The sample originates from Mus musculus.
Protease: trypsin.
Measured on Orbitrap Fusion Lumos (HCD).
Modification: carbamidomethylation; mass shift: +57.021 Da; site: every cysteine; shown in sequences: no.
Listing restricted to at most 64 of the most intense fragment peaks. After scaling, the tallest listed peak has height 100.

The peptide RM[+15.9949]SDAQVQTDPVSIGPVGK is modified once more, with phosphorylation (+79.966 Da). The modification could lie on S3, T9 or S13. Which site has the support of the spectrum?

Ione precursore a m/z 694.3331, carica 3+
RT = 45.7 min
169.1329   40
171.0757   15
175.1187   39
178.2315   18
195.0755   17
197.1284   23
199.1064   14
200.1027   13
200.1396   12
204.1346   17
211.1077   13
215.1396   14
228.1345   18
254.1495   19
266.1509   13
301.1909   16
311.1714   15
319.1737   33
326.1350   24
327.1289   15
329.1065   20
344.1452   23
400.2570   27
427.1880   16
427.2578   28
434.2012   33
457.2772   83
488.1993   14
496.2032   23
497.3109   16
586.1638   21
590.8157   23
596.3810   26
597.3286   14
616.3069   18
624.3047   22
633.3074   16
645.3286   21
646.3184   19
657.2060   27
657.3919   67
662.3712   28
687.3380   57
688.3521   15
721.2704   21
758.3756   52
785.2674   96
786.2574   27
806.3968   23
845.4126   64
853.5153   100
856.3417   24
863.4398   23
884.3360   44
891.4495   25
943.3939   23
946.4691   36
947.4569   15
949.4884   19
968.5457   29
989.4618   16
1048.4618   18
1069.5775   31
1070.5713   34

b6 at 785.2674, b7 at 884.3360 and y11 at 1069.5775 can be explained by S3 but not by T9. y7 at 657.3919, b6 at 785.2674 and y9 at 853.5153 can be explained by S3 but not by S13. The site turns out to be S3: RM[+15.9949]S[+79.9663]DAQVQTDPVSIGPVGK.

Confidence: almost certain, 99%
Labelled peaks:
- 204.1346: y2
- 254.1495: internal-GPV
- 311.1714: internal-GPVG
- 329.1065: b5(2+)
- 344.1452: b6-H3PO4(2+)
- 400.2570: y4
- 427.2578: y9(2+)
- 457.2772: y5
- 488.1993: b4-H3PO4
- 586.1638: b4
- 590.8157: y12-NH3(2+)
- 657.2060: b5
- 657.3919: y7
- 721.2704: b6-CH4SO
- 785.2674: b6
- 853.5153: y9
- 856.3417: a7
- 884.3360: b7
- 968.5457: y10
- 1069.5775: y11